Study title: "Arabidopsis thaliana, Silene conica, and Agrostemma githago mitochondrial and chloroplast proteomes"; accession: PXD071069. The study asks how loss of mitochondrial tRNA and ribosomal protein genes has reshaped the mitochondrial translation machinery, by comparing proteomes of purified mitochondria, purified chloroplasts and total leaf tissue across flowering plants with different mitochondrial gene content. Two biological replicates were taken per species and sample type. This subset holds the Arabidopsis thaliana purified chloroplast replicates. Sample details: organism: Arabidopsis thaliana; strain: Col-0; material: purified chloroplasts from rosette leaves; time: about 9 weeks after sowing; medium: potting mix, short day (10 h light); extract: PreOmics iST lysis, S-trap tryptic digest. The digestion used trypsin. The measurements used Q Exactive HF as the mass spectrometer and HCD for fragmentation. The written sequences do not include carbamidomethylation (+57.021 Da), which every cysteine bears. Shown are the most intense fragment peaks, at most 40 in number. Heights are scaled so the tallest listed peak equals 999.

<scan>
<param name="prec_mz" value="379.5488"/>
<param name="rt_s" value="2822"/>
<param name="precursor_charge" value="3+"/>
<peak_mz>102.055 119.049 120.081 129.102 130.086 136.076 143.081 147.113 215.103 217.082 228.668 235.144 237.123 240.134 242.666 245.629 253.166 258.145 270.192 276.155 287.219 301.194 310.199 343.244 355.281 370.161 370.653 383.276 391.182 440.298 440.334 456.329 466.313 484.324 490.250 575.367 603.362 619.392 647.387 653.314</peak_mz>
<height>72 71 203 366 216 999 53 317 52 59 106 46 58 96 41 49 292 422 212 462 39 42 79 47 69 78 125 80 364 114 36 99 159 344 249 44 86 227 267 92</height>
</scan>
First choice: LRITYVDEK
Reliability: secure
Modified residues: none | Formula: C51H85N13O16 | Precursor error: +0.7 ppm | Matched intensity: 80% | Bond coverage: 7 of 8 | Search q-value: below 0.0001 | Observed mass: 1135.625 Da
Peak assignments: {"Imm-E": 102.055, "y1-H2O+": 129.102, "y1-NH3+": 130.086, "Imm-Y": 136.076, "y1+": 147.113, "int VD": 215.103, "b4++": 242.666, "y4++": 245.629, "b2-NH3+": 253.166, "y2-H2O+": 258.145, "b2+": 270.192, "y2+": 276.155, "a3+": 355.281, "b3+": 383.276, "y3+": 391.182, "a4+": 456.329, "b4-H2O+": 466.313, "b4+": 484.324, "y4+": 490.250, "a5+": 619.392, "b5+": 647.387, "y5+": 653.314}